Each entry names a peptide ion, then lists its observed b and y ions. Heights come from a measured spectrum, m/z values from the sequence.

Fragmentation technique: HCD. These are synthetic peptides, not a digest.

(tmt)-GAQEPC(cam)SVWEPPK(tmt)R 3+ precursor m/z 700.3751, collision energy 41
175.119 : 21 (y1)
287.192 : 12 (b1)
315.218 : 4 (y3++)
358.229 : 23 (b2)
363.745 : 54 (y4++)
428.266 : 1 (y5++)
486.287 : 46 (b3)
521.306 : 4 (y6++)
532.377 : 2 (y2)
570.840 : 2 (y7++)
615.330 : 100 (b4)
629.430 : 8 (y3)
694.371 : 3 (y9++)
712.383 : 4 (b5)
726.482 : 69 (y4)
742.898 : 10 (y10++)
855.525 : 7 (y5)
872.413 : 9 (b6)
959.445 : 17 (b7)
1041.604 : 13 (y6)
1058.514 : 10 (b8)
1140.673 : 3 (y7)
1227.705 : 4 (y8)
1244.593 : 3 (b9)
1373.636 : 4 (b10)
1387.735 : 2 (y9)
1484.788 : 9 (y10)

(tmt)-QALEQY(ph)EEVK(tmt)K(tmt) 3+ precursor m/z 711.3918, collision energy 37
358.229 : 90 (b1)
367.270 : 29 (y2++)
376.276 : 100 (y1)
416.805 : 57 (y3++)
429.266 : 69 (b2)
481.326 : 38 (y4++)
542.350 : 56 (b3)
545.847 : 14 (y5++)
667.362 : 15 (y6++)
671.393 : 58 (b4)
731.391 : 10 (y7++)
733.534 : 19 (y2)
799.451 : 27 (b5)
832.602 : 10 (y3)
852.455 : 24 (y9++)
878.950 : 26 (b10++)
887.973 : 62 (y10++)
961.645 : 7 (y4)
1042.481 : 10 (b6)
1090.687 : 9 (y5)
1171.523 : 9 (b7)
1300.566 : 12 (b8)
1399.634 : 8 (b9)

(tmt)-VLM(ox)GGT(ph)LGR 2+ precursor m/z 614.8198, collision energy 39
175.119 : 66 (y1)
232.140 : 28 (y2)
329.239 : 100 (b1)
345.224 : 56 (y3)
442.323 : 48 (b2)
589.358 : 8 (b3)
646.380 : 4 (b4)
703.401 : 6 (b5)

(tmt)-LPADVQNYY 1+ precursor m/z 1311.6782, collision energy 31
343.254 : 59 (b1)
345.145 : 1 (y2)
440.307 : 5 (b2)
511.344 : 10 (b3)
587.246 : 2 (y4)
626.371 : 100 (b4)
725.440 : 24 (b5)
853.498 : 22 (b6)
967.541 : 25 (b7)
969.431 : 13 (y8)
1130.604 : 10 (b8)

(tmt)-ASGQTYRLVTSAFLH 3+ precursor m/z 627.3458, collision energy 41
156.077 : 100 (y1)
269.161 : 7 (y2)
301.207 : 5 (b1)
388.239 : 2 (b2)
445.261 : 1 (b3)
497.269 : 4 (b7++)
553.811 : 1 (b8++)
573.319 : 4 (b4)
603.346 : 3 (b9++)
603.835 : 2 (y10++)
653.869 : 4 (b10++)
654.359 : 4 (y11++)
674.367 : 5 (b5)
697.385 : 15 (b11++)
718.388 : 2 (y12++)
732.904 : 15 (b12++)
806.438 : 6 (b13++)
837.430 : 2 (b6)

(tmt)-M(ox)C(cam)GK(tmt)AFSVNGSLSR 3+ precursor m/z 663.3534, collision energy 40
175.119 : 100 (y1)
262.151 : 12 (y2)
375.235 : 5 (y3)
377.206 : 4 (b1)
462.267 : 5 (y4)
476.261 : 5 (b4++)
511.780 : 8 (b5++)
519.289 : 30 (y5)
585.314 : 4 (b6++)
628.830 : 8 (b7++)
633.331 : 22 (y6)
678.364 : 5 (b8++)
697.901 : 5 (y11++)
726.412 : 65 (y12++)
732.400 : 41 (y7)
763.897 : 3 (b10++)
806.427 : 36 (y13++)
807.413 : 16 (b11++)
819.432 : 34 (y8)
907.471 : 4 (b13++)
951.516 : 7 (b4)
966.500 : 23 (y9)
1037.537 : 30 (y10)
1613.818 : 14 (b11)

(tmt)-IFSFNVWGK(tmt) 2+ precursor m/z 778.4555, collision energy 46
343.254 : 100 (b1)
376.276 : 28 (y1)
433.297 : 54 (y2)
490.323 : 53 (b2)
577.355 : 52 (b3)
619.377 : 38 (y3)
718.445 : 7 (y4)
724.423 : 23 (b4)
832.488 : 5 (y5)
838.466 : 43 (b5)
937.534 : 5 (b6)
979.556 : 1 (y6)
1066.588 : 1 (y7)
1213.657 : 1 (y8)

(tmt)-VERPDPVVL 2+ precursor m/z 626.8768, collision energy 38
132.102 : 1 (y1)
231.170 : 4 (y2)
329.239 : 2 (b1)
413.735 : 100 (b5++)
427.292 : 2 (y4)
458.281 : 2 (b2)
462.261 : 2 (b6++)
511.795 : 9 (b7++)
561.329 : 6 (b8++)
826.462 : 5 (b5)
924.515 : 1 (y8)
1022.583 : 2 (b7)

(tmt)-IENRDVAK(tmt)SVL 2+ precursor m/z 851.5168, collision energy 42
231.170 : 46 (y2)
343.254 : 100 (b1)
429.238 : 18 (b5++)
472.297 : 79 (b2)
586.340 : 39 (b3)
615.872 : 49 (y9++)
675.460 : 38 (y4)
692.919 : 48 (b8++)
736.435 : 52 (b9++)
742.441 : 41 (b4)
746.497 : 42 (y5)
845.566 : 55 (y6)
857.468 : 72 (b5)
956.536 : 20 (b6)
960.593 : 41 (y7)
1027.573 : 21 (b7)

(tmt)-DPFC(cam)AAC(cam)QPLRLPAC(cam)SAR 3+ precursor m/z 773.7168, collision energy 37
175.119 : 23 (y1)
246.156 : 2 (y2)
333.188 : 3 (y3)
345.197 : 62 (b1)
442.250 : 3 (b2)
564.256 : 2 (y5)
570.819 : 4 (y10++)
589.318 : 8 (b3)
634.848 : 2 (y11++)
661.309 : 20 (y6)
714.864 : 2 (y12++)
749.349 : 7 (b4)
750.382 : 5 (y13++)
774.393 : 100 (y7)
785.901 : 5 (y14++)
820.386 : 10 (b5)
829.921 : 3 (b12++)
865.916 : 6 (y15++)
891.423 : 13 (b6)
913.966 : 3 (b14++)
939.450 : 4 (y16++)
987.977 : 78 (y17++)
993.981 : 3 (b15++)
1037.497 : 3 (b16++)
1051.454 : 5 (b7)
1073.016 : 3 (b17++)
1179.512 : 4 (b8)

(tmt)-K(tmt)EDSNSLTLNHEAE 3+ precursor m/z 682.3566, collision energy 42
148.060 : 10 (y1)
219.098 : 3 (y2)
294.218 : 5 (b1++)
358.739 : 7 (b2++)
416.252 : 66 (b3++)
459.768 : 9 (b4++)
485.199 : 4 (y4)
516.790 : 44 (b5++)
560.306 : 100 (b6++)
587.428 : 5 (b1)
616.848 : 49 (b7++)
667.372 : 45 (b8++)
723.914 : 6 (b9++)
780.935 : 7 (b10++)
831.498 : 5 (b3)
918.530 : 2 (b4)
1032.573 : 4 (b5)
1119.605 : 4 (b6)
1232.689 : 2 (b7)
1333.736 : 2 (b8)